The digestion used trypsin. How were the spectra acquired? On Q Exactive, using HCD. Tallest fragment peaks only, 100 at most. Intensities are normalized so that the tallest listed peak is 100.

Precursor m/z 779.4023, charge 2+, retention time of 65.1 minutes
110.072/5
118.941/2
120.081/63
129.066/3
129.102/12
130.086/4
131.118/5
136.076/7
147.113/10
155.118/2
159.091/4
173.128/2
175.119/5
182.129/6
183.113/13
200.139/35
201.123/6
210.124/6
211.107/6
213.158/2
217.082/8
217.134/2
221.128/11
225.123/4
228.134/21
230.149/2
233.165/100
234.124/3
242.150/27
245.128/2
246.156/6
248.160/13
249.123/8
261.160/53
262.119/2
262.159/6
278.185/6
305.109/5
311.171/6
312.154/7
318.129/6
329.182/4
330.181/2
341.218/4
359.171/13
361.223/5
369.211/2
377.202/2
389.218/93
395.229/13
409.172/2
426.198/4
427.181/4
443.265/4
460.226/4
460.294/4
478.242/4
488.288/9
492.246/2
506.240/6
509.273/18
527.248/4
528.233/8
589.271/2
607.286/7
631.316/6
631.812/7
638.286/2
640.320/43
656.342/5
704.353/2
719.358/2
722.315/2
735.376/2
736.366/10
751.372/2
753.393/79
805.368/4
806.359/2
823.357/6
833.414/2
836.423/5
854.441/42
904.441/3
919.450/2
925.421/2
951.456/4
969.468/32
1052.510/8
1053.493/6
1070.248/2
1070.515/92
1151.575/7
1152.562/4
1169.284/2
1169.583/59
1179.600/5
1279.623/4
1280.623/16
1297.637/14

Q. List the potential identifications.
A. FLQVTDTPFNFTK
Conf.: 99%

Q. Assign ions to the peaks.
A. [(233.165, "a2"), (389.218, "b3"), (1070.515, "y9"), (753.393, "y6"), (120.081, "immonium F"), (1169.583, "y10"), (261.160, "b2"), (640.320, "y11-18^2"), (854.441, "y7"), (200.139, "int QV-28"), (969.468, "y8"), (242.150, "int LQ"), (228.134, "int QV"), (509.273, "y4"), (1280.623, "y11-17"), (1297.637, "y11"), (248.160, "y2"), (395.229, "y3"), (359.171, "int PFN"), (183.113, "int VT-18"), (129.102, "y1-18"), (221.128, "int FT-28"), (736.366, "y6-17"), (147.113, "y1"), (488.288, "b4"), (217.082, "int TD"), (249.123, "int FT"), (1052.510, "y9-18"), (607.286, "int PFNFT"), (1151.575, "y10-18"), (1053.493, "y9-17"), (506.240, "int PFNF"), (201.123, "int VT"), (311.171, "int QVT-18"), (318.129, "int TDT"), (656.342, "y5"), (836.423, "y7-18"), (361.223, "a3"), (130.086, "y1-17"), (1152.562, "y10-17"), (951.456, "y8-18"), (341.218, "int LQV"), (329.182, "int QVT"), (460.294, "a4"), (527.248, "y9-17^2"), (1279.623, "y11-18"), (234.124, "int FN-28"), (377.202, "y6^2"), (217.134, "int PF-28"), (173.128, "int VT-28"), (735.376, "y6-18"), (492.246, "y4-17"), (230.149, "y2-18"), (245.128, "int PF"), (262.119, "int FN")]

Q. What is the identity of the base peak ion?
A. It is a2 at m/z 233.165: the first 2 residues (FL), charge 1+, minus CO.